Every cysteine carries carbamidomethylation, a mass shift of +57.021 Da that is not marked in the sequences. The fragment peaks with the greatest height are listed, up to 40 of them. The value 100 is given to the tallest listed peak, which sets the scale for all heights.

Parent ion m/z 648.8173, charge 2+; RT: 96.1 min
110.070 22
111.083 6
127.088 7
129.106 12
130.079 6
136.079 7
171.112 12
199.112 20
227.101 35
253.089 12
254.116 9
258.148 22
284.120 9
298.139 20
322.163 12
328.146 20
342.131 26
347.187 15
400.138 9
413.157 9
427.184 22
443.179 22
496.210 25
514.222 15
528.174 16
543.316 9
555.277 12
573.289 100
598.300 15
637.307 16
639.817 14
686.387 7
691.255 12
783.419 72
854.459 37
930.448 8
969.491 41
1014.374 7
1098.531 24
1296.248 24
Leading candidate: TPEDAPLPEAEK
Assignment confidence: 99%
Mods: none | Elemental formula: C56H89N13O22 | Precursor error: -3.4 ppm | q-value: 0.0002 | Measured neutral mass: 1295.620 Da
Fragment assignments: {"y(3)": 347.187, "y(5)": 573.289, "y(7)": 783.419, "y(8)": 854.459, "y(9)": 969.491, "y(10)": 1098.531, "y(11)++": 598.300, "b(3)": 328.146, "b(4)": 443.179, "b(5)": 514.222, "y(2)-H2O": 258.148, "y(5)-H2O": 555.277, "b(5)-H2O": 496.210, "a(2)": 171.112, "p-H2O++": 639.817, "internal PE": 227.101, "internal PEA": 298.139, "internal PED": 342.131, "internal PEAE": 427.184}

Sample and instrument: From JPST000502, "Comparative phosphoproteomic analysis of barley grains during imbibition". Conditions of this sample: organism: Hordeum vulgare; strain: Golden Promise; material: embryo; extract: phosphopeptide enrichment (HAMMOC, titania). Peptides were generated by digestion with trypsin. What were the spectra measured on? TripleTOF 5600.